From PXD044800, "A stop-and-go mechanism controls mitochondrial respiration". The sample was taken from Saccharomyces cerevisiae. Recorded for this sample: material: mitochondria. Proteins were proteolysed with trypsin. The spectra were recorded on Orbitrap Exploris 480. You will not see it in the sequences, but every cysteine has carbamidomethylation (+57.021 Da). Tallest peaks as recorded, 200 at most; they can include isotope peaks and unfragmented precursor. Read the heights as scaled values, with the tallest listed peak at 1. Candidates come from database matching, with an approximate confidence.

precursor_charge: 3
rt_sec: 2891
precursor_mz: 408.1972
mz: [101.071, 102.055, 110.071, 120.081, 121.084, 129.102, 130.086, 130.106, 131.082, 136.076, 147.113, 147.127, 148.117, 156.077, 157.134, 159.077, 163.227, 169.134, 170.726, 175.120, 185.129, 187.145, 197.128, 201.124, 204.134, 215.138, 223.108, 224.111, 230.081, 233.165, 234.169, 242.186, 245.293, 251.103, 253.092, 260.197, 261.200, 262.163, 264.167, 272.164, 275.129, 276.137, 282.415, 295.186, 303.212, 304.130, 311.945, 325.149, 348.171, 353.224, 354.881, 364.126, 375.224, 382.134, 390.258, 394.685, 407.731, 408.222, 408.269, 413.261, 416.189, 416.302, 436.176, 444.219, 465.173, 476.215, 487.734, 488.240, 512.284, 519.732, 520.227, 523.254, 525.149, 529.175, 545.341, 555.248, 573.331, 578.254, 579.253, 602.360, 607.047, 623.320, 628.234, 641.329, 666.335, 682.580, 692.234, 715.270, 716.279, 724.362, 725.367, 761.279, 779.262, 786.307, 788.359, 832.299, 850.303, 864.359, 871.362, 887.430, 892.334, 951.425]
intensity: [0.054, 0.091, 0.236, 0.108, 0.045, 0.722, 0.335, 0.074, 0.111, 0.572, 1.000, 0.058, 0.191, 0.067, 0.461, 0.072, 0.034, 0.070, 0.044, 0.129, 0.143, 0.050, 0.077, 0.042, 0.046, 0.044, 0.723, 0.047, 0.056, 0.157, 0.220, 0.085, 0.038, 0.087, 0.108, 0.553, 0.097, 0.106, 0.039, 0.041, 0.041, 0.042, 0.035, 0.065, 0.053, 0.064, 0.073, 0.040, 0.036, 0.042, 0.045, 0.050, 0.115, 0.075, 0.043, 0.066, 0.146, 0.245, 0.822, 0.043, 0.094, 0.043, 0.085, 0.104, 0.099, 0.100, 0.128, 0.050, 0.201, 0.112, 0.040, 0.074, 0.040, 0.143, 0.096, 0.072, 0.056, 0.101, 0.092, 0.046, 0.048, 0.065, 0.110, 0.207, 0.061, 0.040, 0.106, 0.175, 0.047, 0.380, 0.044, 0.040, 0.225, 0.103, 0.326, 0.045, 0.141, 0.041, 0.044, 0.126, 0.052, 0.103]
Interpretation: LASYM(ox)EHDIK
Reliability: 99%
Elemental formula: C53H83N13O18S; Monoisotopic mass: 1221.5700 Da; Precursor error: -0.2 ppm; Explained intensity: 52%; Bonds covered: 9 of 9; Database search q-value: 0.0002; Protein: Acyl-coenzyme A oxidase (POX1, P13711); Location: 86-95
Peak labels: 102.055 -> imm E; 110.071 -> imm H; 129.102 -> y1-H2O; 130.086 -> y1-NH3; 130.106 -> y1-H2O M+1; 136.076 -> imm Y; 147.113 -> y1; 148.117 -> y1 M+1; 157.134 -> a2; 185.129 -> b2; 242.186 -> y2-H2O; 260.197 -> y2; 261.200 -> y2 M+1; 272.164 -> b3; 364.126 -> EHD-H2O internal; 375.224 -> y3; 382.134 -> EHD internal; 394.685 -> y6 2+; 444.219 -> y7-CH4SO 2+; 476.215 -> y7 2+; 487.734 -> y8-CH4SO 2+; 488.240 -> y8-CH4SO 2+ M+1; 512.284 -> y4; 519.732 -> y8 2+; 523.254 -> y9-CH4SO 2+; 529.175 -> M(ox)EHD internal; 555.248 -> y9 2+; 623.320 -> y5-H2O; 641.329 -> y5; 724.362 -> y6-CH4SO; 725.367 -> y6-CH4SO M+1; 788.359 -> y6; 887.430 -> y7-CH4SO; 951.425 -> y7